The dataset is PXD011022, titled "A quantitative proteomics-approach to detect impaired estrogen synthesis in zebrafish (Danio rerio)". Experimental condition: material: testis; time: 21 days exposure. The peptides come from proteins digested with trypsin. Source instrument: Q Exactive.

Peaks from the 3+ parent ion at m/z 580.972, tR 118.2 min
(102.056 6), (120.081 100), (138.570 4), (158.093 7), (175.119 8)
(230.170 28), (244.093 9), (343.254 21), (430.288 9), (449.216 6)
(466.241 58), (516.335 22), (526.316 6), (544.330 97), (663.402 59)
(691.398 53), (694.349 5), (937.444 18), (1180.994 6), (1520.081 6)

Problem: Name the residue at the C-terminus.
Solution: The residue is arginine (R).

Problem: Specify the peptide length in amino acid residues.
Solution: Residues: 13.

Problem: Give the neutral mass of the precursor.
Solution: (m/z − 1.00728) × 3 = 1739.894 Da.

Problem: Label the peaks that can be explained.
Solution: 175.119 y(1) +R, 466.241 y(4) +SGF, 694.349 y(6) +LD, 937.444 y(8) +NE, 343.254 b(1) +[+229.1629]-I, 430.288 b(2) +S, 544.330 b(3) +N, 691.398 b(4) +F, 158.093 y(1)-NH3, 449.216 y(4)-NH3, 526.316 b(3)-H2O, 516.335 a(3), 663.402 a(4), 244.093 int(NE), 102.056 imm E, 120.081 imm F, 230.170 intact tag

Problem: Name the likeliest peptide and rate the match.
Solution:
1. [+229.1629]-ISNFINELDSGFR - firm, 99%

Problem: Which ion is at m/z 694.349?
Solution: m/z 694.349, ion y(6), the last 6 residues (LDSGFR), charge 1+.

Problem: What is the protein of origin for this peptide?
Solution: Translin (tsn, Q4V9N1), residues 170 to 182.

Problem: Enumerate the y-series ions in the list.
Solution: y1, y4, y6 and y8.

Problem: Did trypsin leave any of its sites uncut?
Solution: No site was missed.